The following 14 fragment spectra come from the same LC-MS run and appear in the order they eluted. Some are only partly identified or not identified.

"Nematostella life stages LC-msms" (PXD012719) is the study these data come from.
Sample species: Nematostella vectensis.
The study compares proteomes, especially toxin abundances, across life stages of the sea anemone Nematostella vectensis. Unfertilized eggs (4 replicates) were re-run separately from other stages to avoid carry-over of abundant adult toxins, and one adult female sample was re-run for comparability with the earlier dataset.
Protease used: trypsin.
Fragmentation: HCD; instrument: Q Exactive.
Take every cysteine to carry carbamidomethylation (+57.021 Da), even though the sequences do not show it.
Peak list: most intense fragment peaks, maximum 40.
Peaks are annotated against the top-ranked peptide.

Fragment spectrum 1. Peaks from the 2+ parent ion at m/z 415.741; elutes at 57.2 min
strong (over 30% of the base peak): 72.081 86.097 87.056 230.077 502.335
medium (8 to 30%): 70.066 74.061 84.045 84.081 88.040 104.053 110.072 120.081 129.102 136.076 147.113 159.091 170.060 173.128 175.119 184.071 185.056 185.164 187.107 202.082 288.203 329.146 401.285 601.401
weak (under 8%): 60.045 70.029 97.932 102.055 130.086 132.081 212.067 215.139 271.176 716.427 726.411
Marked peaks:
y1+: 175.12
y2+: 288.20
y3+: 401.29
y4+: 502.34
y5+: 601.40
y6+: 716.43
b2+: 230.08
b3+: 329.15
y2-NH3+: 271.18
b2-H2O+: 212.07
a1+: 87.06
a2+: 202.08
internal TL: 215.14
imm V: 72.08
imm T: 74.06
imm L/I: 86.10
imm D: 88.04
Suggested sequence: NDVTLLR [fairly high]

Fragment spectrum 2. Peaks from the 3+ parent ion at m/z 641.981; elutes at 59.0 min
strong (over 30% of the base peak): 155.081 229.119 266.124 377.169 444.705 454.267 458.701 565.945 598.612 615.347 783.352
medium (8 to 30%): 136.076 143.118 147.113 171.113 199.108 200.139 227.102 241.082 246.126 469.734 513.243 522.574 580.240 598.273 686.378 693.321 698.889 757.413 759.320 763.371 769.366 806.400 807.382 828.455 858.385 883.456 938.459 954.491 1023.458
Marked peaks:
y1+: 147.11
b7+: 807.38
imm Y: 136.08
Suggested sequence: YVIDGMQKSCLAGQPEK [very low]

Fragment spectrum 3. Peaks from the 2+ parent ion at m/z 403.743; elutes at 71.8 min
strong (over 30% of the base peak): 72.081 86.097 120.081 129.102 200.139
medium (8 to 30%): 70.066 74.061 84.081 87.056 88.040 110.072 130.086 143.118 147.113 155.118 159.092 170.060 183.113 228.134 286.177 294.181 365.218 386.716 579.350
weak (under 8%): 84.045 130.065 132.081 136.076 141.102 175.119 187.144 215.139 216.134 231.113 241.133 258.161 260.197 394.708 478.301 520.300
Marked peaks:
y1+: 147.11
y2+: 294.18
y3+: 365.22
y4+: 478.30
b2+: 200.14
y1-H2O+: 129.10
y1-NH3+: 130.09
b2-NH3+: 183.11
imm E-H2O: 84.05
imm K-NH3: 84.08
imm L/I: 86.10
imm F: 120.08
Suggested sequence: KAEIAFK [medium]

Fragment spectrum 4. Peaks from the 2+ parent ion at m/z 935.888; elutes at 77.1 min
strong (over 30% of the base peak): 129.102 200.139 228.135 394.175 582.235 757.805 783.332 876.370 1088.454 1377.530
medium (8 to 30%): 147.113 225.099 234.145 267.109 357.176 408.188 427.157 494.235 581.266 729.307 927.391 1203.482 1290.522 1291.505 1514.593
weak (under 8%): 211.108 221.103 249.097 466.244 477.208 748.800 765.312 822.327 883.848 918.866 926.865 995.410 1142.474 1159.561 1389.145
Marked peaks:
y1+: 147.11
y2+: 234.15
y3+: 394.18
y5+: 582.24
y6+: 729.31
y7+: 876.37
y9+: 1088.45
y10+: 1203.48
y11+: 1290.52
y12+: 1377.53
y13+: 1514.59
y13++: 757.81
y14++: 822.33
b2+: 228.14
b3+: 357.18
b4+: 494.24
b5+: 581.27
b7+: 783.33
b9+: 995.41
b10+: 1142.47
y1-H2O+: 129.10
y13-H2O++: 748.80
b2-NH3+: 211.11
b4-NH3+: 477.21
b7-H2O+: 765.31
a2+: 200.14
a4+: 466.24
internal HS: 225.10
internal EH-H2O: 249.10
internal EH: 267.11
internal HSSD: 427.16
Suggested sequence: NLEHSSDPDFFGMCSK [high]

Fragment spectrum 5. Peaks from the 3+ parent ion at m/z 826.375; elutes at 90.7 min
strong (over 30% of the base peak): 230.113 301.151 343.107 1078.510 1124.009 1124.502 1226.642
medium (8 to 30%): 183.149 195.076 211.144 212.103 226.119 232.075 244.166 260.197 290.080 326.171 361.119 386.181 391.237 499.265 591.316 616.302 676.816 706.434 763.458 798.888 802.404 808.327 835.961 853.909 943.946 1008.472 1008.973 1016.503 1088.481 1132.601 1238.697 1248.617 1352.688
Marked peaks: no ion series assigned
Suggested sequence: no confident match

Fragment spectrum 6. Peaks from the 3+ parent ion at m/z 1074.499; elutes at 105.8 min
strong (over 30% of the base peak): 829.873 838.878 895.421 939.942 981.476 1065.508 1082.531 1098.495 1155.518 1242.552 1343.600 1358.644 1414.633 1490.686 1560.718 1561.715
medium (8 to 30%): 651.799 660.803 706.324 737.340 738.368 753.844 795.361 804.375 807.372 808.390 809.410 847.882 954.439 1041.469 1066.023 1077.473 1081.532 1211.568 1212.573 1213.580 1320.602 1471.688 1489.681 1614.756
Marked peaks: no ion series assigned
Suggested sequence: unidentified

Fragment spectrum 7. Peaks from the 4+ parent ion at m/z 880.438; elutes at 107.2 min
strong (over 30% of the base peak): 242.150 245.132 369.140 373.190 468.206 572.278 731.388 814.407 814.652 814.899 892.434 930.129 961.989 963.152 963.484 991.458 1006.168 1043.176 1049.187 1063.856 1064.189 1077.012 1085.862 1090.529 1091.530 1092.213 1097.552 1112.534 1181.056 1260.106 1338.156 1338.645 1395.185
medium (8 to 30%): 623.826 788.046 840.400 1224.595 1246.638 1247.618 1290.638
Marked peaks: no ion series assigned
Suggested sequence: not identified

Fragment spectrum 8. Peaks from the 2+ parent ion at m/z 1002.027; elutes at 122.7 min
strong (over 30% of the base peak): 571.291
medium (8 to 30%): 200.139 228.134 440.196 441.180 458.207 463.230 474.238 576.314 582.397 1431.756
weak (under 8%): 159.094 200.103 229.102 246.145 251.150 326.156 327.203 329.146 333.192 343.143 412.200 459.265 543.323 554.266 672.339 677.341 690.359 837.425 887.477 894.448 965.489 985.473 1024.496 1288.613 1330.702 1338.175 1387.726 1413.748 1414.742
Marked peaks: no ion series assigned
Suggested sequence: unknown

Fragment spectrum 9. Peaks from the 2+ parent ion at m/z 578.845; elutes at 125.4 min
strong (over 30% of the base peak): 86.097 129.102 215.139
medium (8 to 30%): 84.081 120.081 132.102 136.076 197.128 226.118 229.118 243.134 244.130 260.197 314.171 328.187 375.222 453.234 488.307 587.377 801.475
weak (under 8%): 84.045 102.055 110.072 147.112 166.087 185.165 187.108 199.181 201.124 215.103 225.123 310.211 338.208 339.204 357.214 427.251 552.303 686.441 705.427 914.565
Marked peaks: no ion series assigned
Suggested sequence: no peptide assigned

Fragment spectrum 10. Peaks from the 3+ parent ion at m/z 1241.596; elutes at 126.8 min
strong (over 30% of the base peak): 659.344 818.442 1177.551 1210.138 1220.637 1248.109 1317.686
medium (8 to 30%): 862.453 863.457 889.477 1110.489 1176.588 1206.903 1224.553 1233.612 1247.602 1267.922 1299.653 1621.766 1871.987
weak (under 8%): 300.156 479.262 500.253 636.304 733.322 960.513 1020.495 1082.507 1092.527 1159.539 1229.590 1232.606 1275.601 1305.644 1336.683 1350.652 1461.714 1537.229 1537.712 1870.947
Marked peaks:
y4+: 479.26
y7+: 818.44
y8+: 889.48
y9+: 960.51
y11+: 1220.64
y12+: 1317.69
y12++: 659.34
y14+: 1461.71
y15+: 1621.77
y23++: 1247.60
b3+: 300.16
y12-H2O+: 1299.65
b10-H2O+: 1110.49
internal PPYAA: 500.25
y23++ M+1: 1248.11
Suggested sequence: IADFGFSNEFTPGNKLDTFCGSPPYAAPELFQGK [fairly high]

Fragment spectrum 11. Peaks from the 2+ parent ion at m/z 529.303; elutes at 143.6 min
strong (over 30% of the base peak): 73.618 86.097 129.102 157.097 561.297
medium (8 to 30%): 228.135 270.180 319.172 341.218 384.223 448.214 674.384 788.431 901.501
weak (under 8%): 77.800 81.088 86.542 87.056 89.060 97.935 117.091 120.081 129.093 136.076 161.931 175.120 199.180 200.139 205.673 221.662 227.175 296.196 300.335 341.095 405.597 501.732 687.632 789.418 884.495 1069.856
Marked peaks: no ion series assigned
Suggested sequence: unknown

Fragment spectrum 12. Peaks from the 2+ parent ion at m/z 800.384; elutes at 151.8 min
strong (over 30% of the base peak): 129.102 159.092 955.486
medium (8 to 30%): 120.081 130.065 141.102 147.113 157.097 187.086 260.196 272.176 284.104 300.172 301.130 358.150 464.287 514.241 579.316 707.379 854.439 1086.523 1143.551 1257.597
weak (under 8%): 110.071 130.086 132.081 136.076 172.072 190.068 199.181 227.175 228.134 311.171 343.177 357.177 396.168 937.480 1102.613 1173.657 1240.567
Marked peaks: no ion series assigned
Suggested sequence: none found

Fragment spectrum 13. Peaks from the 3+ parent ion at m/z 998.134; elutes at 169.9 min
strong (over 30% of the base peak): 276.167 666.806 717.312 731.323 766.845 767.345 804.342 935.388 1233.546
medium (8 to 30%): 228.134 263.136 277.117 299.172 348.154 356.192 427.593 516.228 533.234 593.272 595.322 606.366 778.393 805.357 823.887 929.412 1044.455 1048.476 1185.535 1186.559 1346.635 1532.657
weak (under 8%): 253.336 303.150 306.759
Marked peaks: no ion series assigned
Suggested sequence: unassigned

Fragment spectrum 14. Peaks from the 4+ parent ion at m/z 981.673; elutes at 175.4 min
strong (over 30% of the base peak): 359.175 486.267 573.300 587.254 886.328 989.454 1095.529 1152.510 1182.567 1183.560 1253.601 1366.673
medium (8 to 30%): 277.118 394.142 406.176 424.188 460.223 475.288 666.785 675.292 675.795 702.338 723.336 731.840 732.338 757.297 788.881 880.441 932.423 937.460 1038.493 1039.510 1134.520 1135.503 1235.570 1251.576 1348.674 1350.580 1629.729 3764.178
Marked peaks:
y4+: 486.27
y5+: 573.30
y6+: 702.34
y8+: 932.42
y9+: 989.45
y10+: 1152.51
y11+: 1251.58
y14+: 1629.73
b2+: 277.12
b3+: 424.19
b6+: 757.30
b7+: 886.33
y10-H2O+: 1134.52
y10-NH3+: 1135.50
b3-H2O+: 406.18
internal FMD: 394.14
internal PCTLD: 587.25
Suggested sequence: EFFMDSEPCTLDCTMFGLLACFVYGTEESPQNK [fairly high]